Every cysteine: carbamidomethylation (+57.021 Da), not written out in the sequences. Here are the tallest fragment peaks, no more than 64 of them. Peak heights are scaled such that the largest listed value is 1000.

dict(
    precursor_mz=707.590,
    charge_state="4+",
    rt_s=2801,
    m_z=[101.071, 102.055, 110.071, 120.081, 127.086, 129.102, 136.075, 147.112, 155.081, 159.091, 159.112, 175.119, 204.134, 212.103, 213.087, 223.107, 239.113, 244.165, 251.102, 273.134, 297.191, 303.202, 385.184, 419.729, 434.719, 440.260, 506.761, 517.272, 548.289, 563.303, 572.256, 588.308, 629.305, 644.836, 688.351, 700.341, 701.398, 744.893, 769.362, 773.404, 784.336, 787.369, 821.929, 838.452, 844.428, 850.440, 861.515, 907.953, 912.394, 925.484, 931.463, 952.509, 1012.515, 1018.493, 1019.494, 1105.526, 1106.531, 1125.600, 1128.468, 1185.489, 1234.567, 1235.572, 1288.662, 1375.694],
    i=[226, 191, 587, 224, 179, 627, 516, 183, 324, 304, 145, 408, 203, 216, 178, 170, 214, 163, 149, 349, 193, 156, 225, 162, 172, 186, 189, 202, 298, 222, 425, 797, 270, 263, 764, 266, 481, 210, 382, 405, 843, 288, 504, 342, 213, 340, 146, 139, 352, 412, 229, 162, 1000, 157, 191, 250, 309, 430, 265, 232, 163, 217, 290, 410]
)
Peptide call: NWRDPDQTDGPGLSYLSSHIANVER (confidence 99%)
Modifications: none
Formula: C121H183N37O42
Share of listed intensity explained: 70%
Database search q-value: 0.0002
Organism: Bos taurus
Residues the ladder does not order: N1-D4, P5-D6, N22-E24
Peaks accounted for:
- immonium Q, 101.071
- immonium E, 102.055
- immonium H, 110.071
- internal GP-CO, 127.086
- immonium Y, 136.075
- internal GP, 155.081
- immonium W, 159.091
- y1, 175.119
- internal GPG, 212.103
- internal DP, 213.087
- internal SY-CO, 223.107
- internal SY, 251.102
- a2, 273.134
- y7++, 419.729
- y9++, 506.761
- y4, 517.272
- y15+++, 548.289
- y10++, 563.303
- b4, 572.256
- y5, 588.308
- y11++, 644.836
- y12++, 688.351
- y6, 701.398
- y13++, 744.893
- y14++, 773.404
- b6, 784.336
- y15++, 821.929
- y7, 838.452
- y16++, 850.440
- y17++, 907.953
- b7, 912.394
- y8, 925.484
- y9, 1012.515
- y10, 1125.600
- b9, 1128.468
- b10, 1185.489
- y11, 1288.662
- y12, 1375.694
Probably mixed in: HTFSGVASVESSSGEAFHVGK, 3+, precursor 707.34. Ions: y1 147.112, y2 204.134, b2 239.113, y3 303.202, y4 440.260, b6 629.305, b7 700.341, b8 787.369, y8 844.428, y9 931.463, y10 1018.493, y11 1105.526, y12 1234.567

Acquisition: The study covers Homo sapiens and Mycobacterium tuberculosis H37Rv. Conditions of this sample: material: exhaled breath condensate; extract: total protein, trypsin digest. Digestion protease: trypsin. These spectra were measured on Q Exactive HF-X.